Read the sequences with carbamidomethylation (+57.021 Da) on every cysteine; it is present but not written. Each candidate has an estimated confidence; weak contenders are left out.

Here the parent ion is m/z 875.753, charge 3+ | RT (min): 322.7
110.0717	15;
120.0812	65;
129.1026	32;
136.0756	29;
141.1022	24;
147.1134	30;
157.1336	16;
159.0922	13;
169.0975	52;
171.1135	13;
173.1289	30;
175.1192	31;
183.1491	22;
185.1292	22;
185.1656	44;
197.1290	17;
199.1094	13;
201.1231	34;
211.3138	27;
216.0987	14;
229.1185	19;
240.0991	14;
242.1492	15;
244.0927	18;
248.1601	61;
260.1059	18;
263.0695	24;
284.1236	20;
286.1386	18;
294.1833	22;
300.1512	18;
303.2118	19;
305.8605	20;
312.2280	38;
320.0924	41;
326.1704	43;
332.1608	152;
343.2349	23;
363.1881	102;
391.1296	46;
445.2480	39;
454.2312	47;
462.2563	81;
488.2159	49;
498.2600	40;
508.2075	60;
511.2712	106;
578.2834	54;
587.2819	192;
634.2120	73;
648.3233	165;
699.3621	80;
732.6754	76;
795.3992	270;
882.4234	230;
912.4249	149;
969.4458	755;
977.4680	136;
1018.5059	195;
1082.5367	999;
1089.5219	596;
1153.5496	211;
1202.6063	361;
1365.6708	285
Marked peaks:
mz,ion
147.1134,y1 +K
248.1601,y2 +T
363.1881,y3 +D
462.2563,y4 +V
648.3233,y6 +AD
795.3992,y7 +F
882.4234,y8 +S
969.4458,y9 +S
1082.5367,y10 +L
312.2280,b3 +VLV
587.2819,b5 +CD
129.1026,y1-H2O
185.1656,a2
173.1289,int. LS-CO
201.1231,int. LS
216.0987,int. DQ-CO
229.1185,int. ID
244.0927,int. DQ
260.1059,int. VC
263.0695,int. M(+15.99)D
286.1386,int. ADV
320.0924,int. GM(+15.99)D
326.1704,int. DPI
391.1296,int. AGM(+15.99)D
454.2312,int. PIDQ
488.2159,int. LVCD
120.0812,immonium F
Best candidate: VLVCDPIDQAGM(+15.99)DILSSFADVDTK (confidence 0.90)
Molecular formula: C112H181N27O41S2
Bond coverage: 11 of 23
Organism: Toxoplasma gondii
Neutral mass: 2624.237 Da
Residues the ladder does not order: V1-V3, C4-D5, P6-I14, A19-D20

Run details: The study's record names Homo sapiens and Toxoplasma gondii RH. Experimental condition: strain: RH AP2XII-1 mAID / AP2XI-2 mAID; material: infected human foreskin fibroblast cells; genotype: AP2XII-1 and AP2XI-2 conditional double knockdown (auxin-inducible degron); treatment: indole-3-acetic acid (AP2 depletion); time: 48 h; medium: DMEM with 10% fetal bovine serum. Cleaved with trypsin. Measured on Q Exactive HF.